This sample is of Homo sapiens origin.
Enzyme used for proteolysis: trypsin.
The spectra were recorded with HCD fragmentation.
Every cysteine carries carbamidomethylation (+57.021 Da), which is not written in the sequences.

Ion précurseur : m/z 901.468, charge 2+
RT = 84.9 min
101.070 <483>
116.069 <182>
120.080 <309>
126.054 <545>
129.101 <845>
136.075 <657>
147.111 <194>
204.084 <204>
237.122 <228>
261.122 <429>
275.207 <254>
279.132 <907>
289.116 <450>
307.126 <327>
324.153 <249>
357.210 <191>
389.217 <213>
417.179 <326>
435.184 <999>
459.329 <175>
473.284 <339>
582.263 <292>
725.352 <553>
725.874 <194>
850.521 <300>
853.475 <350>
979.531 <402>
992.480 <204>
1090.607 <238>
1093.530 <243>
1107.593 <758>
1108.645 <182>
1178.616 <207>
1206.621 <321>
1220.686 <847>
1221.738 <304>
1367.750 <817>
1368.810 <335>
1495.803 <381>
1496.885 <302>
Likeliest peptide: [Acetyl]-TYQFLQEYLDAIKK
Chance of being right: 0.99
Modified residues: acetylation on the N-terminus
Calculated mass: 1800.9298 Da
Explained intensity: 62%
Cleavages seen: 8 of 13
Measured neutral mass: 1800.921 Da
Residues whose order the peaks leave open: T1-Y2, E7-D10, A11-I12
Fragment ions:
101.070 <483> imm. Q
116.069 <182> a1
120.080 <309> imm. F
126.054 <545> ?
129.101 <845> y1-H2O
136.075 <657> imm. Y
147.111 <194> y1
204.084 <204> ?
237.122 <228> ?
261.122 <429> ?
275.207 <254> y2
279.132 <907> a2
289.116 <450> b2-H2O
307.126 <327> b2
324.153 <249> ?
357.210 <191> ?
389.217 <213> QFL internal
417.179 <326> b3-H2O
435.184 <999> b3
459.329 <175> y4
473.284 <339> ?
582.263 <292> b4
725.352 <553> ?
725.874 <194> ?
850.521 <300> ?
853.475 <350> ?
979.531 <402> y8
992.480 <204> ?
1090.607 <238> ?
1093.530 <243> ?
1107.593 <758> y9
1108.645 <182> ?
1178.616 <207> ?
1206.621 <321> ?
1220.686 <847> y10
1221.738 <304> ?
1367.750 <817> y11
1368.810 <335> ?
1495.803 <381> y12
1496.885 <302> ?